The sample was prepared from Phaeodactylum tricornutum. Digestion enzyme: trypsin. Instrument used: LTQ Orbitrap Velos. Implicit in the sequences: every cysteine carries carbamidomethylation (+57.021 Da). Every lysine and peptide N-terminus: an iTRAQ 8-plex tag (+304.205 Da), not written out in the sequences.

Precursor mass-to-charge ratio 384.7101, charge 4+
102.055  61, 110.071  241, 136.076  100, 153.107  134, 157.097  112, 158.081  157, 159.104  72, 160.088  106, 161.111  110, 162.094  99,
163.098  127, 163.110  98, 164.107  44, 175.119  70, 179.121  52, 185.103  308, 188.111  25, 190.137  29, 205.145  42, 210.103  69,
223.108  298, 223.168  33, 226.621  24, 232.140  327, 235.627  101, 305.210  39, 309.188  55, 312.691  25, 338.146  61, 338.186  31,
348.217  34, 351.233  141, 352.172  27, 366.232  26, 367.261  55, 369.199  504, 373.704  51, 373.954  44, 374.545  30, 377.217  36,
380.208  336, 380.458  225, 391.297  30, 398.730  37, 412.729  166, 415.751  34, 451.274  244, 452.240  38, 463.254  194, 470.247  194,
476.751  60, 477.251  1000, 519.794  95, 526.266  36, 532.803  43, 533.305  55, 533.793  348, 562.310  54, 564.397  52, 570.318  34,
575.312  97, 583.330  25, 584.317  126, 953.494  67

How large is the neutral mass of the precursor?
A neutral mass of 1534.811 Da follows from (m/z − 1.00728) × 4.

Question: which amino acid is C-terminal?
Arginine, R.

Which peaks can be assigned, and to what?
175.119 y1, 232.140 y2, 369.199 y3, 185.103 y3 2+, 470.247 y4, 235.627 y4 2+, 583.330 y5, 312.691 b2 2+, 377.217 b3 2+, 412.729 b4 2+, 953.494 b5, 477.251 b5 2+, 533.793 b6 2+, 584.317 b7 2+, 352.172 y3-NH3, 452.240 y4-H2O, 226.621 y4-H2O 2+, 526.266 y9-NH3 2+, 575.312 b7-H2O 2+, 380.208 precursor-H2O 4+, 380.458 precursor-NH3 4+, 102.055 Imm-E, 110.071 Imm-H, 136.076 Imm-Y, 305.210 intact tag

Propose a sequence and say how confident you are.
YREAELTHGR
Probability correct: 99%

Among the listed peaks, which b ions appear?
b2, b3, b4, b5, b6 and b7.

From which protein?
Uncharacterized protein (PTTT1_LOCUS39300, A0A8J9SEX7), residues 31 to 40.

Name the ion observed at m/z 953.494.
Peak m/z 953.494 -> b5: the first 5 residues (YREAE), charge 1+.